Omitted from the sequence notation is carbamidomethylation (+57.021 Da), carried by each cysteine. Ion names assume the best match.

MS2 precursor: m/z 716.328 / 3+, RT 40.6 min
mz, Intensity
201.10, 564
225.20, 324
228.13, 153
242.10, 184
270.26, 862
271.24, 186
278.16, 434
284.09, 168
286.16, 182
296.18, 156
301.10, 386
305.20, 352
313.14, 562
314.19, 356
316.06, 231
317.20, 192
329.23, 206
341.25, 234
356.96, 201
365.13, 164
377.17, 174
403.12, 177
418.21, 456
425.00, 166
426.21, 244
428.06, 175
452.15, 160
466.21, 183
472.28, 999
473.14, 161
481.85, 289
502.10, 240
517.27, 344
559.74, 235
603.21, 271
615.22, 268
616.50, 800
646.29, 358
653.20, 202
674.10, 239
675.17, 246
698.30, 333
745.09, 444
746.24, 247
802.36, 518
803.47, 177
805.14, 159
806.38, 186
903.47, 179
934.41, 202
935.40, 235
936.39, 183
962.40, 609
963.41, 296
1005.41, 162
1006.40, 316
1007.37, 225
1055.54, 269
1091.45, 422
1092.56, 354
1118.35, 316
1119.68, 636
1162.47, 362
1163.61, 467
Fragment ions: 278.16 (y2) | 301.10 (b2) | 365.13 (y3) | 502.10 (b4 or y4) | 615.22 (y5) | 745.09 (b6) | 746.24 (b6 M+1) | 935.40 (b15^2)
Possible sequences:
1. YHSNNEISYYNFLHSMK [0.90]
PTMs: none
Intensity explained: 12%
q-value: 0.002
From protein: Spore coat protein B (cotB, P07789)
Position in protein: 8-24
Taxon: Bacillus subtilis
Order not fixed by the main ion series: Y1-H2, S3-E6, I7-F12, L13-H14, M16-K17

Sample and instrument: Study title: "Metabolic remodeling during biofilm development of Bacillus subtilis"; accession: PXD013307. The sample was obtained from Bacillus subtilis subsp. subtilis NCIB 3610 = ATCC 6051 = DSM 10. Sample details: strain: NCIB 3610; material: pellicle biofilm cells; time: 28 h. The digestion used trypsin. Acquired with HCD fragmentation. Fragments were measured at unit resolution, so match them within 0.5 m/z.